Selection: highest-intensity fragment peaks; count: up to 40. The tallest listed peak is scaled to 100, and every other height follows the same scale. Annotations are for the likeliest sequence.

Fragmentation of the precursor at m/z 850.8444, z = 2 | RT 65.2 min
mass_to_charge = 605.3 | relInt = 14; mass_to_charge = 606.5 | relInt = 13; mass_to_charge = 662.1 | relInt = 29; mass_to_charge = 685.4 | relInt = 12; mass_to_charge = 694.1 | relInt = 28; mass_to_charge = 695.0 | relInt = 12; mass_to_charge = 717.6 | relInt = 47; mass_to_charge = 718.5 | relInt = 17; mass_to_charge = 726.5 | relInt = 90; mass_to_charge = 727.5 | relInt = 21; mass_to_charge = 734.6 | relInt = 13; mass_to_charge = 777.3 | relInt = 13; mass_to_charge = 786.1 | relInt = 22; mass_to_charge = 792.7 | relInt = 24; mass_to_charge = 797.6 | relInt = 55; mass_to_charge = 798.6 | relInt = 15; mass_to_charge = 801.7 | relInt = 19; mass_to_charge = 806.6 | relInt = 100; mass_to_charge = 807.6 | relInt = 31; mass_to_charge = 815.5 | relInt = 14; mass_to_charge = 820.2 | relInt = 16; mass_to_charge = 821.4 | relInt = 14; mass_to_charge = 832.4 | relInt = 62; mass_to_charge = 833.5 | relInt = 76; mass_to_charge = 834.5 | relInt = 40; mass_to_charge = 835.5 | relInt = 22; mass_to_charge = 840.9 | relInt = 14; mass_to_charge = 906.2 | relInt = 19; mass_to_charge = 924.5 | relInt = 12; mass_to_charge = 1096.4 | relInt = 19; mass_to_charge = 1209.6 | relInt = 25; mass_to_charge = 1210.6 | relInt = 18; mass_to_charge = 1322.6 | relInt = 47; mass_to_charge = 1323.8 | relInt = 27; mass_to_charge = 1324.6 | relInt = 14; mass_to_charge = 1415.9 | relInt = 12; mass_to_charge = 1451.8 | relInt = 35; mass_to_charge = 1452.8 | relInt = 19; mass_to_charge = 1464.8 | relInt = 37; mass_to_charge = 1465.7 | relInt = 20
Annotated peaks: b13++ = 806.6, b12++ = 726.5, b11 = 1322.6, y12 = 1464.8, b12 = 1451.8, b11++ = 662.1, b11 M+1 = 1323.8, b10 = 1209.6, y12 M+1 = 1465.7, b12 M+1 = 1452.8, b9 = 1096.4, b10 M+1 = 1210.6, y5 or b10++ = 605.3, y7 = 777.3, b7 = 924.5
Candidates:
- VHTEC[+57.0215]C[+57.0215]HGDLLEC[+57.0215]A - very high, 99%
Modified residues: carbamidomethylation on C5, carbamidomethylation on C6 and carbamidomethylation on C13 | Chemical formula: C67H105N21O25S3 | Theoretical neutral mass: 1699.6753 Da | Error: -0.6 ppm | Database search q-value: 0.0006 | Neutral mass: 1699.674 Da | Peptide ends: one end was not made by the enzyme | Order taken from the database: V1-H2, T3-H7, G8-D9

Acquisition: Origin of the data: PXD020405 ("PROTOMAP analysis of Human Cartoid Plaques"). The sample analysed here came from Homo sapiens. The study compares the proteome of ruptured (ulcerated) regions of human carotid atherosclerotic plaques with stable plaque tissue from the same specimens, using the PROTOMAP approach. Experimental condition: material: carotid atherosclerotic plaque tissue; clinical group: carotid atherosclerosis; method: SDS-PAGE in-gel tryptic digest, label-free LC-MS/MS; fraction: gel band 8. Digestion: trypsin. Fragment ions were generated by CID. MS2 resolution: low (0.5 m/z tolerance).